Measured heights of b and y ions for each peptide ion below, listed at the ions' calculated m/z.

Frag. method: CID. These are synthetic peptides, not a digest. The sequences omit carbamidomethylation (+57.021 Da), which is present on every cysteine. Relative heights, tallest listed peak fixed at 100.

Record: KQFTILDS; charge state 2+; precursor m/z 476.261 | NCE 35
221.077	40	y2
253.142	1	b4++
257.161	4	b2
309.684	1	b5++
334.161	23	y3
366.226	9	b6++
404.229	11	b3
423.740	62	b7++
447.245	9	y4
505.277	10	b4
548.293	10	y5
618.361	70	b5
695.361	8	y6
731.445	100	b6
823.420	1	y7
846.472	51	b7

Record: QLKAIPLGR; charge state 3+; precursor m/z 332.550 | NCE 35
116.574	1	y2++
173.116	5	y3++
175.119	4	y1
221.642	100	y4++
232.140	10	y2
242.150	1	b2
277.687	15	b5++
278.184	4	y5++
345.224	11	y3
370.245	1	b3
377.750	2	y7++
382.755	4	b7++
411.266	1	b8++
434.292	1	y8++
441.282	3	b4
442.277	44	y4
554.366	17	b5
555.361	6	y5
626.398	1	y6
651.419	1	b6

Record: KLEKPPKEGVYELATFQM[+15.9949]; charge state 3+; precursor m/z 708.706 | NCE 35
242.186	4	b2
250.166	1	b4++
294.112	4	y2
347.218	1	b6++
371.229	4	b3
411.266	1	b7++
441.180	6	y3
499.324	8	b4
504.298	3	b9++
542.228	15	y4
596.377	6	b5
613.265	9	y5
635.364	14	b11++
693.429	6	b6
699.885	50	b12++
726.349	5	y6
756.427	15	b13++
791.946	28	b14++
813.398	4	y14++
821.524	2	b7
842.469	29	b15++
855.392	2	y7
877.445	3	y15++
916.004	53	b16++
941.966	2	y16++
950.567	2	b8
980.033	100	b17++
998.508	32	y17++
1007.588	1	b9
1018.455	2	y8
1106.657	1	b10
1117.523	1	y9
1174.545	1	y10
1269.720	3	b11
1303.588	1	y11
1398.763	1	b12
1753.883	1	y15